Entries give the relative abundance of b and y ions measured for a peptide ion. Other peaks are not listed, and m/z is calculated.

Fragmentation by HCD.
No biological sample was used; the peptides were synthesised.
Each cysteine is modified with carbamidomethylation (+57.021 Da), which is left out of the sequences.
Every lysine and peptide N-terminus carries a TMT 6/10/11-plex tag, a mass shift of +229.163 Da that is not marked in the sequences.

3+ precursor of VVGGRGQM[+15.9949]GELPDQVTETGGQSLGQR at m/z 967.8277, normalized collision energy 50
> 175.1190(690) "y(1)"
> 303.1775(90) "y(2)"
> 329.2386(1000) "b(1)"
> 349.7292(140) "b(5)++"
> 360.1990(210) "y(3)"
> 378.2399(100) "b(6)++"
> 428.3070(370) "b(2)"
> 442.2692(60) "b(7)++"
> 473.2831(170) "y(4)"
> 485.3285(250) "b(3)"
> 542.3500(280) "b(4)"
> 560.3151(170) "y(5)"
> 567.2809(10) "y(11)++"
> 608.8189(80) "b(10)++"
> 665.3610(50) "b(11)++"
> 688.3737(50) "y(6)"
> 745.3951(90) "y(7)"
> 755.4725(170) "b(6)"
> 771.4008(40) "b(13)++"
> 802.4166(270) "y(8)"
> 835.4301(10) "b(14)++"
> 883.5311(40) "b(7)"
> 903.4643(330) "y(9)"
> 935.4882(20) "b(16)++"
> 1032.5068(170) "y(10)"
> 1133.5546(220) "y(11)"
> 1232.6229(80) "y(12)"
> 1360.6815(100) "y(13)"
> 1475.7085(10) "y(14)"
> 1572.7612(40) "y(15)"

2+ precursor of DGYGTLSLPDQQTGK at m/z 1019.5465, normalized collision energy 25
> 345.1971(350) "b(1)"
> 376.2757(100) "y(1)"
> 402.2186(50) "b(2)"
> 433.2972(120) "y(2)"
> 534.3448(140) "y(3)"
> 565.2819(120) "b(3)"
> 622.3034(40) "b(4)"
> 662.4034(50) "y(4)"
> 723.3511(100) "b(5)"
> 790.4620(470) "y(5)"
> 836.4351(210) "b(6)"
> 847.4515(50) "y(14)++"
> 905.4890(70) "y(6)"
> 923.4672(250) "b(7)"
> 1002.5417(1000) "y(7)"
> 1036.5513(550) "b(8)"
> 1115.6259(130) "y(8)"
> 1202.6578(210) "y(9)"
> 1248.6310(370) "b(10)"
> 1315.7419(70) "y(10)"
> 1376.6896(30) "b(11)"
> 1473.8110(70) "y(12)"
> 1504.7480(30) "b(12)"
> 1693.8959(100) "y(14)"

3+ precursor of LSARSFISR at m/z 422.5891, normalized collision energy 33
> 175.1190(800) "y(1)"
> 262.1510(130) "y(2)"
> 329.2159(170) "b(4)++"
> 343.2543(130) "b(1)"
> 372.7319(90) "b(5)++"
> 375.2350(200) "y(3)"
> 418.7405(30) "y(7)++"
> 430.2863(1000) "b(2)"
> 446.2661(140) "b(6)++"
> 462.2565(110) "y(8)++"
> 501.3234(140) "b(3)"
> 502.8082(180) "b(7)++"
> 522.3035(170) "y(4)"
> 546.3242(240) "b(8)++"
> 609.3355(290) "y(5)"

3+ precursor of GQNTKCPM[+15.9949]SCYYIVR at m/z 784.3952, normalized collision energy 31
> 175.1190(825) "y(1)"
> 274.1874(79) "y(2)"
> 287.1917(79) "b(1)"
> 387.2714(95) "y(3)"
> 415.2502(95) "b(2)"
> 494.3030(508) "b(5)++"
> 529.2932(111) "b(3)"
> 550.3348(63) "y(4)"
> 574.3184(1000) "b(6)++"
> 602.7781(63) "y(9)++"
> 622.8447(32) "b(7)++"
> 630.3409(79) "b(4)"
> 696.3624(159) "b(8)++"
> 713.3981(206) "y(5)"
> 739.8784(95) "b(9)++"
> 819.8937(127) "b(10)++"
> 861.4224(95) "y(11)++"
> 873.4287(175) "y(6)"
> 901.4254(270) "b(11)++"
> 911.9462(63) "y(12)++"
> 960.4608(254) "y(7)"
> 968.9677(127) "y(13)++"
> 982.9571(349) "b(12)++"
> 1039.4991(286) "b(13)++"
> 1089.0333(270) "b(14)++"
> 1147.6294(63) "b(6)"
> 1204.5490(190) "y(9)"
> 1364.5796(48) "y(10)"

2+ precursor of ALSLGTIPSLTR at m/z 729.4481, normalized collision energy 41
> 175.1190(640) "y(1)"
> 276.1666(110) "y(2)"
> 301.2073(1000) "b(1)"
> 389.2507(70) "y(3)"
> 414.2914(460) "b(2)"
> 476.2827(40) "y(4)"
> 501.3234(560) "b(3)"
> 573.3355(460) "y(5)"
> 614.4075(230) "b(4)"
> 671.4290(500) "b(5)"
> 686.4196(120) "y(6)"
> 772.4766(840) "b(6)"
> 787.4672(70) "y(7)"
> 844.4887(310) "y(8)"
> 885.5607(250) "b(7)"
> 957.5728(170) "y(9)"
> 1044.6047(370) "y(10)"
> 1069.6455(40) "b(9)"
> 1157.6888(270) "y(11)"

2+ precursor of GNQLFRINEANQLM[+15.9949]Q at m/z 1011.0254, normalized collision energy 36
> 147.0764(120) "y(1)"
> 287.1917(70) "b(1)"
> 294.1118(170) "y(2)"
> 401.2346(80) "b(2)"
> 407.1959(20) "y(3)"
> 529.2932(150) "b(3)"
> 586.8405(50) "b(8)++"
> 642.3773(180) "b(4)"
> 651.3618(180) "b(9)++"
> 686.8804(110) "b(10)++"
> 743.9019(410) "b(11)++"
> 789.4457(130) "b(5)"
> 807.9312(1000) "b(12)++"
> 864.4731(360) "b(13)++"
> 937.9908(40) "b(14)++"
> 945.5468(50) "b(6)"
> 1058.6309(20) "b(7)"
> 1172.6737(20) "b(8)"
> 1301.7163(80) "b(9)"
> 1372.7534(40) "b(10)"
> 1379.6736(10) "y(11)"
> 1486.7964(70) "b(11)"
> 1614.8550(40) "b(12)"
> 1727.9391(20) "b(13)"

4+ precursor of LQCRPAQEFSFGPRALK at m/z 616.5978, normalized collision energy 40
> 343.2543(796) "b(1)"
> 376.2757(1000) "y(1)"
> 394.2260(347) "b(4)++"
> 407.2790(82) "y(5)++"
> 435.7898(122) "y(6)++"
> 471.3128(714) "b(2)"
> 478.2709(122) "b(6)++"
> 489.3598(469) "y(2)"
> 509.3240(102) "y(7)++"
> 542.3002(143) "b(7)++"
> 552.8400(163) "y(8)++"
> 560.3969(694) "y(3)"
> 606.8215(408) "b(8)++"
> 611.6826(61) "y(14)+++"
> 626.3742(490) "y(9)++"
> 631.3435(224) "b(3)"
> 635.3315(102) "b(14)+++"
> 680.3557(204) "b(9)++"
> 690.8955(245) "y(10)++"
> 696.7052(82) "b(16)+++"
> 707.7123(41) "y(16)+++"
> 723.8717(367) "b(10)++"
> 754.9248(184) "y(11)++"
> 790.4434(265) "y(12)++"
> 797.4059(102) "b(11)++"
> 825.9166(306) "b(12)++"
> 838.9697(735) "y(13)++"
> 874.4430(61) "b(13)++"
> 1104.6727(61) "y(8)"

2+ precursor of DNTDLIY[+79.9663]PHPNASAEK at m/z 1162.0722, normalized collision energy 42
> 345.1971(210) "b(1)"
> 376.2757(320) "y(1)"
> 459.2401(120) "b(2)"
> 505.3183(90) "y(2)"
> 560.2878(70) "b(3)"
> 576.3555(80) "y(3)"
> 663.3875(80) "y(4)"
> 675.3147(1000) "b(4)"
> 734.4246(70) "y(5)"
> 788.3987(410) "b(5)"
> 848.4675(60) "y(6)"
> 901.4828(230) "b(6)"
> 945.5203(420) "y(7)"
> 1082.5792(40) "y(8)"
> 1144.5125(80) "b(7)"
> 1179.6320(50) "y(9)"

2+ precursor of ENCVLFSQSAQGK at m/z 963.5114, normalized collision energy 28
> 359.2128(440) "b(1)"
> 376.2757(280) "y(1)"
> 433.2972(750) "y(2)"
> 473.2557(150) "b(2)"
> 561.3558(400) "y(3)"
> 632.3929(310) "y(4)"
> 633.2864(390) "b(3)"
> 719.4249(510) "y(5)"
> 732.3548(850) "b(4)"
> 845.4388(1000) "b(5)"
> 847.4835(270) "y(6)"
> 934.5155(920) "y(7)"
> 992.5073(680) "b(6)"
> 1079.5393(240) "b(7)"
> 1081.5840(710) "y(8)"
> 1194.6680(690) "y(9)"
> 1293.7365(180) "y(10)"
> 1365.6670(150) "b(10)"
> 1453.7671(140) "y(11)"
> 1493.7256(170) "b(11)"
> 1567.8099(200) "y(12)"

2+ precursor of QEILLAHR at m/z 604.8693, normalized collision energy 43
> 175.1190(940) "y(1)"
> 312.1779(90) "y(2)"
> 358.2288(340) "b(1)"
> 383.2150(70) "y(3)"
> 487.2714(1000) "b(2)"
> 496.2990(50) "y(4)"
> 600.3555(660) "b(3)"
> 609.3831(40) "y(5)"
> 713.4395(440) "b(4)"
> 722.4672(60) "y(6)"
> 826.5236(90) "b(5)"
> 851.5098(30) "y(7)"
> 897.5607(30) "b(6)"